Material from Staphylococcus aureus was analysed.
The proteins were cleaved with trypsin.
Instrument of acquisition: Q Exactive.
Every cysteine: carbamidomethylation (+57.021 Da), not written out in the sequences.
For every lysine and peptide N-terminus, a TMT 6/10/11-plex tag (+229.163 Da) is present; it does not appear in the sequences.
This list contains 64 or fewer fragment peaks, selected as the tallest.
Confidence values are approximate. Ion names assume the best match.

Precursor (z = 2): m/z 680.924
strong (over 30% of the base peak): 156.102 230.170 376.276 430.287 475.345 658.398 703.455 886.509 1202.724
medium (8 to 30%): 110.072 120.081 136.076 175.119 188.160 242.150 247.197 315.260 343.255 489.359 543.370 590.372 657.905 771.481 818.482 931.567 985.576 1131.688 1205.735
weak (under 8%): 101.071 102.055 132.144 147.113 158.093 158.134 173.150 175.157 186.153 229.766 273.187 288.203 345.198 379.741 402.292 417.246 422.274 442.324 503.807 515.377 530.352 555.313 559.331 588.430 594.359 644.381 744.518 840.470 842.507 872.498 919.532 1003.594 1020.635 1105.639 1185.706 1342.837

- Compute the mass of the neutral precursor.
  With 1.00728 as the proton mass, (m/z − 1.00728) × 2 = 1359.833 Da.

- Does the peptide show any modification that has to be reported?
  The answer is no.

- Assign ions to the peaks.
  376.276 (y1+), 475.345 (y2+), 588.430 (y3+), 703.455 (y4+), 818.482 (y5+), 919.532 (y6+), 442.324 (b2+), 543.370 (b3+), 658.398 (b4+), 886.509 (b6+), 985.576 (b7+), 515.377 (a3+), 230.170 (whole tag)

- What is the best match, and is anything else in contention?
  1. VLTDDIVK: fairly high

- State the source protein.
  Arginine--tRNA ligase (argS, A0A2S6DNT2), residues 516 to 523.

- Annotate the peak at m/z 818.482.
  That peak, m/z 818.482, is y5+: the last 5 residues (DDIVK), charge 1+.

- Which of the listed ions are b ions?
  b2, b3, b4, b6 and b7.